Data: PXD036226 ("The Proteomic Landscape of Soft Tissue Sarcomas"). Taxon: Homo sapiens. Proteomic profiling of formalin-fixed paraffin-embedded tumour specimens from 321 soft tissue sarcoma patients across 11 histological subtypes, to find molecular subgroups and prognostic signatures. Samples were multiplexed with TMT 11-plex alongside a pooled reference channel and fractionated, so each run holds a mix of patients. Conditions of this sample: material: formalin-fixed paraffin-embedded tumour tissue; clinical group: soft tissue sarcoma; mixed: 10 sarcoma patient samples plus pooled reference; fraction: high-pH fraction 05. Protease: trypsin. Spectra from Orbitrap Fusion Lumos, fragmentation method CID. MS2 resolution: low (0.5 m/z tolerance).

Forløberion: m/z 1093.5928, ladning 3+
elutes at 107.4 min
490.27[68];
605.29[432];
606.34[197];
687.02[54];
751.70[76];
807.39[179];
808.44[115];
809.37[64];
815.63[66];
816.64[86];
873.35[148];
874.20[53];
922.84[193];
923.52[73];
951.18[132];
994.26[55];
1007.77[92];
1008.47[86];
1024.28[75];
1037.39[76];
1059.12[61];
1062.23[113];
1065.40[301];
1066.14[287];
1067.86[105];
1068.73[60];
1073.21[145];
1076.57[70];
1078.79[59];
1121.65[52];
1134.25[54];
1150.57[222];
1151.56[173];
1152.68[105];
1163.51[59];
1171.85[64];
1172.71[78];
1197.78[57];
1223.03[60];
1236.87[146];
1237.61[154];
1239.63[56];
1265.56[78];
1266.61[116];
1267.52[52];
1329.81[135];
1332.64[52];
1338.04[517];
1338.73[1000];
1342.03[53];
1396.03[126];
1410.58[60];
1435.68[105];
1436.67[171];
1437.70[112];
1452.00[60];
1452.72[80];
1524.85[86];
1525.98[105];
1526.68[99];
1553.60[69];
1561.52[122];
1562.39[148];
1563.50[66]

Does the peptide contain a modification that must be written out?
Yes. Modification entry: a TMT 6/10/11-plex tag on the N-terminus and a TMT 6/10/11-plex tag on K7.

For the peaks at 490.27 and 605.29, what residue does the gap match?
The interval measures 115.02 and matches aspartate (D), residue mass 115.03.

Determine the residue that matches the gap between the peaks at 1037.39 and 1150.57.
The observed gap, 113.18, agrees with the residue mass of leucine or isoleucine (L/I), 113.08.

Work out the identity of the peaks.
mz,ion
807.39,y6
1037.39,y8 +TE
1150.57,y9 +I
1265.56,y10 +D
1435.68,y12 +GI
1338.04,y21²⁺
1452.00,y23²⁺ +ID
490.27,b2 +[TMT6plex]-FI
605.29,b3 +D
815.63,b5 +PL
687.02,b8²⁺ +AK[TMT6plex]E
751.70,b9²⁺ +E
873.35,b11²⁺ +EN
922.84,b12²⁺ +V
951.18,b13²⁺ +G
1007.77,b14²⁺ +I
1065.40,b15²⁺ +D
1121.65,b16²⁺ +I
1236.87,b18²⁺ +TE
1342.03,b20²⁺ +PL
606.34,b3 iso1
808.44,y6 iso1
1151.56,y9 iso1

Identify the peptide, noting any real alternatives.
[TMT6plex]-FIDPLAK[TMT6plex]EEENVGIDITEPLYMQR [very strong]

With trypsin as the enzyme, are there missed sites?
Missed cleavages: 1; C-terminal to K7.

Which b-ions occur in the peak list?
b2, b3, b5, b8, b9, b11, b12, b13, b14, b15, b16, b18 and b20.

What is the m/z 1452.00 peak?
That peak, m/z 1452.00, is y23²⁺: the last 23 residues (IDPLAKEEENVGIDITEPLYMQR), charge 2+.

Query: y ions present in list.
y6, y8, y9, y10, y12, y21 and y23.